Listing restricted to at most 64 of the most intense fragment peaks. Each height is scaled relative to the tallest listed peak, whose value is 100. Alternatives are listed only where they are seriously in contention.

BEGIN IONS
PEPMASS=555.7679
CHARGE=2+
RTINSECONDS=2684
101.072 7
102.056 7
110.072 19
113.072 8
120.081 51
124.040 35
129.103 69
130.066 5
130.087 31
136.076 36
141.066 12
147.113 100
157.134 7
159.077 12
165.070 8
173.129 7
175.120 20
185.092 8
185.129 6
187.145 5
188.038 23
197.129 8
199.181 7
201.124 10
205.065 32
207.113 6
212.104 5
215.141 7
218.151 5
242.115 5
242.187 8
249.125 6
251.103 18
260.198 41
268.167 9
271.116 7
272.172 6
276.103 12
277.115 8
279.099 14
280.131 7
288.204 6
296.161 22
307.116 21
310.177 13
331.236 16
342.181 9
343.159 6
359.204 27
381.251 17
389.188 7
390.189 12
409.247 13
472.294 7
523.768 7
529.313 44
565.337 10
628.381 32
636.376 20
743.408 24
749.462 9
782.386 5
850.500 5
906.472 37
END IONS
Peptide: GM(ox)YDVGLPSR
Probability: 0.99
Modified residues: oxidation on M2 | Error: +3.3 ppm | Intensity explained: 28% | Cleavages seen: 7 of 9 | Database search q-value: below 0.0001 | Protein: UDP-N-acetylhexosamine pyrophosphorylase (UAP1, Q16222) | Location: 123-132 | Taxon: Homo sapiens | Neutral mass: 1109.521 Da | Stretches of unproven order: G1-M2, P8-S9
Peaks accounted for: imm Y = 136.076, b2-64 = 141.066, y1 = 175.120, b2 = 205.065, int GLP = 268.167, y3-17 = 342.181, y3 = 359.204, y4 = 472.294, p-64^2 = 523.768, y5 = 529.313, y6 = 628.381, y7 = 743.408, y8 = 906.472
Apparently also in the isolation window: TGTTIAGVVYK, 2+, precursor 555.32. Ions: y1 = 147.113, b2 = 159.077, y2 = 310.177, y3 = 409.247, y5 = 565.337, y6 = 636.376, y7 = 749.462

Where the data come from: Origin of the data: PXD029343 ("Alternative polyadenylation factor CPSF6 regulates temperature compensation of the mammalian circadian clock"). Taxonomy: Homo sapiens. Recorded for this sample: strain: U-2 OS; material: cells. Enzymatic digestion was performed using trypsin. MS/MS on Q Exactive HF, fragmentation by HCD.